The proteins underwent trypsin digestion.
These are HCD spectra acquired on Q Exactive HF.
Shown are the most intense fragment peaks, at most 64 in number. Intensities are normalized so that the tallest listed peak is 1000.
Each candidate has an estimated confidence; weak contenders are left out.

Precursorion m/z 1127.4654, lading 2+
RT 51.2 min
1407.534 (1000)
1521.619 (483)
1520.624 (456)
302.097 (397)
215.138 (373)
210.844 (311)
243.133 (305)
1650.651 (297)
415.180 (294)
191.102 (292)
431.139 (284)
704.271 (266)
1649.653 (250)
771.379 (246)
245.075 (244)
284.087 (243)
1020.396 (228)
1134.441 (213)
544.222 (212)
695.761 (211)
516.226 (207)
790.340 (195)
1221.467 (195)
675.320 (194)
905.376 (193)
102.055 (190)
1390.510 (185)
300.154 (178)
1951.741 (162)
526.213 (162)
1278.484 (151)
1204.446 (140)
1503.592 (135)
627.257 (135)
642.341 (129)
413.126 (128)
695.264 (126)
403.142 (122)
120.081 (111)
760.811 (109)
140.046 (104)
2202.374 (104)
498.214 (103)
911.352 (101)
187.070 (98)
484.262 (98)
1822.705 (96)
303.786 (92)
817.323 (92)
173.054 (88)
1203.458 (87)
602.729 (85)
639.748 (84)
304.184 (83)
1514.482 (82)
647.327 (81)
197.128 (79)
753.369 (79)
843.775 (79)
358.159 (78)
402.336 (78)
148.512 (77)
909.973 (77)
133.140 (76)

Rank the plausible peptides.
LFNHYDDDNSGEIEGDEITA
Assignment confidence: almost certain
Lower-ranked matches: n/a

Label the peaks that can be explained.
102.055  immonium E
120.081  immonium F
173.054  internal GD
187.070  internal GE
191.102  y2
197.128  internal IT-H2O
215.138  internal IT
243.133  internal EI
245.075  internal DE
284.087  internal EGD-H2O
300.154  internal GEI
302.097  internal EGD
304.184  y3
358.159  internal DEI
415.180  internal IEGD
431.139  internal EGDE
602.729  b10-NH3 2+
639.748  b11 2+
647.327  a5
675.320  b5
695.264  b12-H2O 2+
695.761  b12-NH3 2+
704.271  b12 2+
760.811  b13 2+
790.340  b6
905.376  b7
911.352  b16 2+
1020.396  b8
1134.441  b9
1203.458  b10-H2O
1204.446  b10-NH3
1221.467  b10
1278.484  b11
1390.510  b12-NH3
1407.534  b12
1503.592  b13-NH3
1520.624  b13
1521.619  b13 13C
1649.653  b14
1650.651  b14 13C

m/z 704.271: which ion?
What appears at m/z 704.271 is b12 2+, namely the first 12 residues (LFNHYDDDNSGE), charge 2+.

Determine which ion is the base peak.
The peak at m/z 1407.534 is the ion b12, which here means the first 12 residues (LFNHYDDDNSGE), charge 1+.